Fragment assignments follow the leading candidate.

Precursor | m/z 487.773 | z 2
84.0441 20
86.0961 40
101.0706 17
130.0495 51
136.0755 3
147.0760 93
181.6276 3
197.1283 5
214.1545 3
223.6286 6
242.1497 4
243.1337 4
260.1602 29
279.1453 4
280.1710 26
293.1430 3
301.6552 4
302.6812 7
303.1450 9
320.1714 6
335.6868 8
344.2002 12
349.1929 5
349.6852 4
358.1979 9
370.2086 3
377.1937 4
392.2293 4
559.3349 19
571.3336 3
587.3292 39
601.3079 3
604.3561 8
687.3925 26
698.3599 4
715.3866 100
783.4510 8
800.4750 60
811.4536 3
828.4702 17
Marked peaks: 84.0441 is immonium Q-NH3 | 86.0961 is immonium L/I | 101.0706 is immonium Q | 130.0495 is y1-NH3+ | 136.0755 is immonium Y | 147.0760 is y1+ | 242.1497 is y2-H2O+ | 243.1337 is y2-NH3+ | 260.1602 is y2+ | 303.1450 is b2-NH3+ | 320.1714 is b2+ | 349.6852 is b6-NH3++ | 358.1979 is b6++ | 370.2086 is y3-H2O+ | 377.1937 is b3+ | 559.3349 is a5+ | 587.3292 is b5+ | 687.3925 is a6+ | 698.3599 is b6-NH3+ | 715.3866 is b6+ | 800.4750 is a7+ | 828.4702 is b7+
Sequence: YRGPIQIQ
Conf.: 99%
Modifications: none; Chemical formula: C44H71N13O12; Monoisotopic mass: 973.5345 Da; Cleavages seen: 5 of 7; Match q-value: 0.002; Peptide ends: one end was not made by the enzyme; Order not fixed by the main ion series: Y1-R2, P4-I5

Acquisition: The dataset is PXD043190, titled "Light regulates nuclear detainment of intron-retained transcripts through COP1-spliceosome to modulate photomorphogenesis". The biological material was derived from Arabidopsis thaliana. The sample: genotype: DCS2 overexpression (YFP tag); treatment: immunoprecipitation bait DCS2 (YFP tag). Digestion was done with trypsin. How were the spectra acquired? On Orbitrap Fusion, using HCD.